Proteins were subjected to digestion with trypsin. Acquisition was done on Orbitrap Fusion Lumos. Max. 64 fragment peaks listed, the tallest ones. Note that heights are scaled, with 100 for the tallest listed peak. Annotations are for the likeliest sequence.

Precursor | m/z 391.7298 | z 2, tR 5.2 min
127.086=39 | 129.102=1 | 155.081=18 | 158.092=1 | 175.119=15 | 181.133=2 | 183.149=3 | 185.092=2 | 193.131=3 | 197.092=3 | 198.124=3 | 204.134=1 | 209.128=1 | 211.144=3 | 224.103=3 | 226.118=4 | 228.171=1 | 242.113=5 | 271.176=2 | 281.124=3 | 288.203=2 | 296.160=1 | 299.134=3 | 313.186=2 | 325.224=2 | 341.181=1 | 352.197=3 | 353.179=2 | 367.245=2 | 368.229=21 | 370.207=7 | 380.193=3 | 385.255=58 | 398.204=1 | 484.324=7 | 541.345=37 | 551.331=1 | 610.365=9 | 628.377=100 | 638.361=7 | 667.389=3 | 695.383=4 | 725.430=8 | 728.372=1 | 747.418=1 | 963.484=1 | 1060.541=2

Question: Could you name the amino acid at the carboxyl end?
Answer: R (arginine).

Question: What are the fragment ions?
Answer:
y1	175.12
y2	288.20
y3	385.26
y4	484.32
y5	541.35
y5++	271.18
y6	628.38
y7	725.43
b2	155.08
b3	242.11
b4	299.13
b5	398.20
y1-NH3	158.09
y3-H2O	367.25
y3-NH3	368.23
y6-H2O	610.37
b3-H2O	224.10
b4-H2O	281.12
b5-H2O	380.19
a2	127.09
a5	370.21
int(PL-CO)	183.15
int(PS)	185.09
int(PL)	211.14
int(PSGV)	341.18

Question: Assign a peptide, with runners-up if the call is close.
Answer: GPSGVPLR
Match confidence: almost certain

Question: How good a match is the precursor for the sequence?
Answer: The theoretical m/z is 391.7296, which gives an error of +0.5 ppm.

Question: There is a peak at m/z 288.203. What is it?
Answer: Assignment for m/z 288.203: y2, i.e. the last 2 residues (LR), charge 1+.

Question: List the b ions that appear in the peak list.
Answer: b2, b3, b4 and b5.

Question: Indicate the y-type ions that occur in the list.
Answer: y1, y2, y3, y4, y5, y6 and y7.